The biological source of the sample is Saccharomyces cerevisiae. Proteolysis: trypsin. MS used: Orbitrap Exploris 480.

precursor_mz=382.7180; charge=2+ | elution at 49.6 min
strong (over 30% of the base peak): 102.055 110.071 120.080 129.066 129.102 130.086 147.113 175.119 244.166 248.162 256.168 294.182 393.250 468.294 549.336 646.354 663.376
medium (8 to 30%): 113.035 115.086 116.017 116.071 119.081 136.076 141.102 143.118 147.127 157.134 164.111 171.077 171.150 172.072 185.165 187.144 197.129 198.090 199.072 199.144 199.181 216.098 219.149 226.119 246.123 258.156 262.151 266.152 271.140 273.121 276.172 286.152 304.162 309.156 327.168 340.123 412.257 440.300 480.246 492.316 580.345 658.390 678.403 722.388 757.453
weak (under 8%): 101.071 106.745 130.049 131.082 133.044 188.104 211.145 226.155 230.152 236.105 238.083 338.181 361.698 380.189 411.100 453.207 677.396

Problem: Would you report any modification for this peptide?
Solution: No reportable modification.

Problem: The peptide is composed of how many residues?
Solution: Number of residues: 7.

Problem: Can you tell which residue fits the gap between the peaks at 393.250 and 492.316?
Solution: Measured gap 99.066 versus residue mass 99.068: a match to valine (V).

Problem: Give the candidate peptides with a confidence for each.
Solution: TNGVVFK - high, 99%

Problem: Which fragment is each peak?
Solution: immonium F at 120.080, y1-H2O at 129.102, y1-NH3 at 130.086, y1 at 147.113, a2 at 188.104, b2-H2O at 198.090, b2-NH3 at 199.072, b2 at 216.098, internal GVV at 256.168, internal NGV at 271.140, b3 at 273.121, y2-H2O at 276.172, y2 at 294.182, y3 at 393.250, y4 at 492.316, y5 at 549.336, y6-NH3 at 646.354, y6 at 663.376

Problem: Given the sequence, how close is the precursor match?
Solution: The m/z should be 382.7187 in theory, so the error is -1.8 ppm.

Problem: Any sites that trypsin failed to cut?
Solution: Zero missed sites.

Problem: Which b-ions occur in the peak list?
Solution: b2 and b3.